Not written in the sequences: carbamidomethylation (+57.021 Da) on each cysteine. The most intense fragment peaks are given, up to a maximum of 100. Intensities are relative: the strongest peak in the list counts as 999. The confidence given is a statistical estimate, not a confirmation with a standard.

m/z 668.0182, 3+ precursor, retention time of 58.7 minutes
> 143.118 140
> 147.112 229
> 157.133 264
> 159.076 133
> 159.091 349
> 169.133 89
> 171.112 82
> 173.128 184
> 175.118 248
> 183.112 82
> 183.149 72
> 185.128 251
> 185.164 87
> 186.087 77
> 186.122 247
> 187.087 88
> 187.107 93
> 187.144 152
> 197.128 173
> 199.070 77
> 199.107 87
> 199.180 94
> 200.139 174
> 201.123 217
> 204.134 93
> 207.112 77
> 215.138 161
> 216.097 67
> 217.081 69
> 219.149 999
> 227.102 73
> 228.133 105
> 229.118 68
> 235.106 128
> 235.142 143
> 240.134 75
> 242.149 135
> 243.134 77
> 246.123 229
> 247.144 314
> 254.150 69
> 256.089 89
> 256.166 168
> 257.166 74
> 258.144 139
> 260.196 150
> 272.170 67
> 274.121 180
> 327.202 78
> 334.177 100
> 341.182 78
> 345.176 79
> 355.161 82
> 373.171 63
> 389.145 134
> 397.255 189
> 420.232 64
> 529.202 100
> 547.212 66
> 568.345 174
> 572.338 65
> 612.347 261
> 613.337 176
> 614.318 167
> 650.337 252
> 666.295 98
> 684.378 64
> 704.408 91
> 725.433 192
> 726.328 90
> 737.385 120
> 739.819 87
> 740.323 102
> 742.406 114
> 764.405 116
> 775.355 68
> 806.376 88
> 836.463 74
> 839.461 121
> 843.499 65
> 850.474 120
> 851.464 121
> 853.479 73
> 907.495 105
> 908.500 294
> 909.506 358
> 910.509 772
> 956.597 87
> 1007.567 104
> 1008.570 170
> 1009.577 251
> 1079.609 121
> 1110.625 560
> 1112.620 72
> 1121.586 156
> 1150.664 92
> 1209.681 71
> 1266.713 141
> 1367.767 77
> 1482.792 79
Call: VFSWDTGVTVGQLSQHLK, probability 99%
Elemental formula: C91H140N24O27; Theoretical neutral mass: 2001.0320 Da; Error: +0.4 ppm; Explained intensity: 36%; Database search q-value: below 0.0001; Organism: Phaeodactylum tricornutum; Measured neutral mass: 2001.033 Da
Fragment annotation: 147.112 y1, 159.091 Imm-W, 219.149 a2, 240.134 int TGV-18, 247.144 b2, 258.144 int TGV, 260.196 y2, 334.177 b3, 373.171 int DTGV, 389.145 int SWD, 397.255 y3, 612.347 y5, 684.378 y13^2, 725.433 y6, 836.463 y7-17, 853.479 y7, 910.509 y8, 1009.577 y9, 1110.625 y10, 1209.681 y11, 1266.713 y12, 1367.767 y13, 1482.792 y14

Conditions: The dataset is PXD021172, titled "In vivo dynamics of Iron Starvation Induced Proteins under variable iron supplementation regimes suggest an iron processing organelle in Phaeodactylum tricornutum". Sample organism: Phaeodactylum tricornutum. The sample: material: cells. The protease here was trypsin. Data acquired on Q Exactive Plus.